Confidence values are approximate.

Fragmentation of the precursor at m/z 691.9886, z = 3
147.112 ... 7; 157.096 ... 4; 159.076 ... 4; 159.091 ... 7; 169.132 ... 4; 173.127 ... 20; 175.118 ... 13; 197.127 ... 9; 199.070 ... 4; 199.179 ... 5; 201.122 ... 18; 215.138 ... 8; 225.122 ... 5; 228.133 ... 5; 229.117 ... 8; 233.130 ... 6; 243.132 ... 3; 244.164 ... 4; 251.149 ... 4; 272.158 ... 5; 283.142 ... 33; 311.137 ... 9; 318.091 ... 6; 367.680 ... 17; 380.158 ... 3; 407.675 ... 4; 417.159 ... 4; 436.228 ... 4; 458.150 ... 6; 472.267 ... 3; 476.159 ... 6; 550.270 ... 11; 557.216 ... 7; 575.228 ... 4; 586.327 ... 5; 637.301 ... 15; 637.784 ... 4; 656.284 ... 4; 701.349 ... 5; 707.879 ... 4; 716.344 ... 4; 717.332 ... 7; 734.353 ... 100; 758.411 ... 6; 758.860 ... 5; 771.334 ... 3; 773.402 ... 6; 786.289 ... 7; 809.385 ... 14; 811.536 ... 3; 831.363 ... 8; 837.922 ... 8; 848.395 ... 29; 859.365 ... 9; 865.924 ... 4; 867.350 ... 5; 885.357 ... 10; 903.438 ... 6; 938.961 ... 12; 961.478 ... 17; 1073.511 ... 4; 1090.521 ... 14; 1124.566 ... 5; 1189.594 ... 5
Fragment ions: 175.118 y1+ +R; 436.228 y3+ +FN; 550.270 y4+ +N; 637.301 y5+ +S; 734.353 y6+ +P; 367.680 y6++; 848.395 y7+ +N; 961.478 y8+ +L; 1090.521 y9+ +E; 1189.594 y10+ +V; 311.137 b2+ +FY; 786.289 b7+; 885.357 b8+ +V; 716.344 y6-H2O+; 717.332 y6-NH3+; 831.363 y7-NH3+; 380.158 b3-H2O+; 867.350 b8-H2O+; 283.142 a2+; 159.076 internal SA; 201.122 internal VE-CO; 215.138 internal EL-CO; 225.122 internal EL-H2O; 228.133 internal LN; 229.117 internal VE; 243.132 internal EL; 318.091 internal SDD; 417.159 internal SDDV
Proposed sequence: FYSASDDVVELNPSNFNR 99%
Modifications: none
Monoisotopic mass: 2072.9439 Da
Mass error: +0.0 ppm
Explained intensity: 63%
Species: Sparus aurata
Precursor neutral mass: 2072.944 Da

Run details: Derived from Sparus aurata. The protease used was trypsin. Acquisition instrument: Q Exactive.